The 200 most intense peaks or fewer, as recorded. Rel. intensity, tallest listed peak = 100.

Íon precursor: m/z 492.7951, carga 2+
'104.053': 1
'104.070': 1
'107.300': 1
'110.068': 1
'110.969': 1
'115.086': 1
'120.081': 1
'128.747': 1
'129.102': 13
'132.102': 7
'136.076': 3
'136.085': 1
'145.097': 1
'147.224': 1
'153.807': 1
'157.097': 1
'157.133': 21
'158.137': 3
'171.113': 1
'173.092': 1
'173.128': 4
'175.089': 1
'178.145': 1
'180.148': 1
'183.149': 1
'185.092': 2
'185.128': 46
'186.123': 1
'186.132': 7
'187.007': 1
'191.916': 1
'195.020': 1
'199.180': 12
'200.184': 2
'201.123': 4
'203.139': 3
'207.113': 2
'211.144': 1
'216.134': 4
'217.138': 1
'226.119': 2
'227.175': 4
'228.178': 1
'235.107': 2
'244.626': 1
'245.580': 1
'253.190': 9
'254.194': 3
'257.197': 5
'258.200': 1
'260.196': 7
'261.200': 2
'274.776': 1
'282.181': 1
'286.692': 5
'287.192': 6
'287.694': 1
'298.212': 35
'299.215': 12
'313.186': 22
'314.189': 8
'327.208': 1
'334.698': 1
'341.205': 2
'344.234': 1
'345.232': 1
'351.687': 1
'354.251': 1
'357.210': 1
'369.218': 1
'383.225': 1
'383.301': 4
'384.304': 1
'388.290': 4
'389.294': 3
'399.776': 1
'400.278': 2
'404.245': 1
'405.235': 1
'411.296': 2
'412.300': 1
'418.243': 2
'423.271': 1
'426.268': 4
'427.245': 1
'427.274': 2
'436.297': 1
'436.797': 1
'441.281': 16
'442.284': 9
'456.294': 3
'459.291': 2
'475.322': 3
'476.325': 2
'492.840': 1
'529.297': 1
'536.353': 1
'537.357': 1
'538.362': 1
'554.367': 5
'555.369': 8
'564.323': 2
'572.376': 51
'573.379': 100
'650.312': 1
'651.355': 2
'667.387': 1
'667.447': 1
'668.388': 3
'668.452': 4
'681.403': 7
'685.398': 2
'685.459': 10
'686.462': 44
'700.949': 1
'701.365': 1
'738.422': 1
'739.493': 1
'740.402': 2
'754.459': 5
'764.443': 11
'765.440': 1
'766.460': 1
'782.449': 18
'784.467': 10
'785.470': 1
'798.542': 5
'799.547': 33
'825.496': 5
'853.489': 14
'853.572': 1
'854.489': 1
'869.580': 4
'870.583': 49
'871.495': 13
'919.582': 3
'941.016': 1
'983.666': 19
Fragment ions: 132.102 y1, 173.128 a2, 185.128 y2-H2O, 186.132 y2-H2O isotope, 201.123 b2, 203.139 y2, 282.181 b3-H2O, 341.205 b6++, 418.243 b8-H2O++, 427.245 b8++, 456.294 b4, 529.297 y5, 667.387 y6-H2O, 681.403 b6, 685.398 y6, 754.459 a7, 764.443 b7-H2O, 765.440 b7-H2O isotope, 766.460 y7-H2O, 782.449 b7, 784.467 y7, 785.470 y7 isotope, 825.496 a8, 853.489 b8, 854.489 b8 isotope, 871.495 y8
Peptide call: LSVRPQTAL
Reliability: 90%
Competing matches: none
Chemical formula: C43H77N13O13
Calculated mass: 983.5764 Da
Intensity explained: 21%
Backbone bonds with an ion: 7 of 8
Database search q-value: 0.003
Source protein: Small ribosomal subunit protein mS23 (MRPS23, Q9Y3D9)
Residues: 154-162
Measured neutral mass: 983.576 Da
Residues the ladder does not order: P5-Q6

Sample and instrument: The origin of the sample is Homo sapiens. Experimental condition: strain: CD4.221 HLA-C*03:03 transfectant; material: B cell line cells; treatment: HIV-1 NL4-3 infection; extract: HLA class I-bound peptides (W6/32 immunoprecipitation). The peptides were measured without protease digestion. Recorded on Orbitrap Fusion Lumos.